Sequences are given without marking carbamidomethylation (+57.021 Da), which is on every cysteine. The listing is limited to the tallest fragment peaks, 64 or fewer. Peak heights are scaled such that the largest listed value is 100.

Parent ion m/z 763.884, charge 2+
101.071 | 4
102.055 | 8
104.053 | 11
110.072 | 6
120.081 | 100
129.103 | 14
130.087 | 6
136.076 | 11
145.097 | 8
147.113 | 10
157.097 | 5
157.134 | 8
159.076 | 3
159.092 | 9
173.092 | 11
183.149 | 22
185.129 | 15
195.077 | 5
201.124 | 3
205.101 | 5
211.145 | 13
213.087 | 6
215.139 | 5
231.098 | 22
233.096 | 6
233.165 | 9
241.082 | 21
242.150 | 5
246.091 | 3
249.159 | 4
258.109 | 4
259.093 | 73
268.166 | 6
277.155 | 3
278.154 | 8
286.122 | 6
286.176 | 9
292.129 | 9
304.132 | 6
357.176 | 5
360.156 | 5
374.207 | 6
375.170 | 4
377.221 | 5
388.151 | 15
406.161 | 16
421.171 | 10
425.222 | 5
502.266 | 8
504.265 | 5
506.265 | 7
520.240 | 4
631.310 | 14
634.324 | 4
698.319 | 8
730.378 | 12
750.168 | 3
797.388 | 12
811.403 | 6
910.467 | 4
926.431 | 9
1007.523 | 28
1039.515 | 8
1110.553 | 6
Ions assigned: immonium E (102.055), immonium M (104.053), immonium F (120.081), y(1)-H2O (129.103), y(1)-NH3 (130.087), y(1) (147.113), a(2) (157.134), b(2) (185.129), b(3)-H2O (268.166), y(2) (278.154), internal ATM-H2O (286.122), b(3) (286.176), internal ATM (304.132), internal ATMA (375.170), internal GSEF (421.171), y(3) (425.222), y(6) (698.319), y(7) (811.403), y(8) (926.431), y(9) (1039.515), y(10) (1110.553)
Best hit: IATMAIDLGSEFMK
Confidence in the match: 99%
Elemental formula: C67H111N15O21S2
Monoisotopic mass: 1525.7520 Da
Matched intensity: 38%
Observed mass: 1525.753 Da
Termini: one end was not made by the enzyme

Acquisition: Species sampled: Macrostomum lignano. The sample: strain: DV1. The protein sample was treated with trypsin for digestion. Acquisition details: instrument Q Exactive, fragmentation HCD.